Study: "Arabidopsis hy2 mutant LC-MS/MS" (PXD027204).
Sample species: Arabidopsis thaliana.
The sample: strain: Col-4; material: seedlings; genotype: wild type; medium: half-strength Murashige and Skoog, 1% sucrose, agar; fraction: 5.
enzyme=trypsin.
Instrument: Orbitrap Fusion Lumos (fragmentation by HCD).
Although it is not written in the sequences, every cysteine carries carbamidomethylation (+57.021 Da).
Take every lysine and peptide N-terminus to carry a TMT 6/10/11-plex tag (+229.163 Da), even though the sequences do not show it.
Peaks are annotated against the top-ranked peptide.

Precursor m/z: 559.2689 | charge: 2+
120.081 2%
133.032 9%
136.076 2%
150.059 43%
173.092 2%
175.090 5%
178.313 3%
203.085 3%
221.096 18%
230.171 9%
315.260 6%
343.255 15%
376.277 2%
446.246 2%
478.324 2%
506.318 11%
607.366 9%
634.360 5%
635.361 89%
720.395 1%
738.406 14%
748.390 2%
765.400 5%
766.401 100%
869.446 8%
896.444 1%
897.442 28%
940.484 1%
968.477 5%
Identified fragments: y1 150.06; y2 221.10; b1 343.26; b2 506.32; b3 635.36; b4 766.40; b5 897.44; b6 968.48; y2-H2O 203.09; b4-H2O 748.39; a1 315.26; a2 478.32; a3 607.37; a4 738.41; a5 869.45; a6 940.48; Y immonium 136.08; intact tag 230.17
ID: IYEMMAM
Confidence: 99%
PTMs: only the fixed ones | Theoretical neutral mass: 1116.5221 Da | Precursor mass error: +1.1 ppm | Explained intensity: 90% | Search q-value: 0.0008 | Observed mass: 1116.523 Da | Cleavage: one end was not made by the enzyme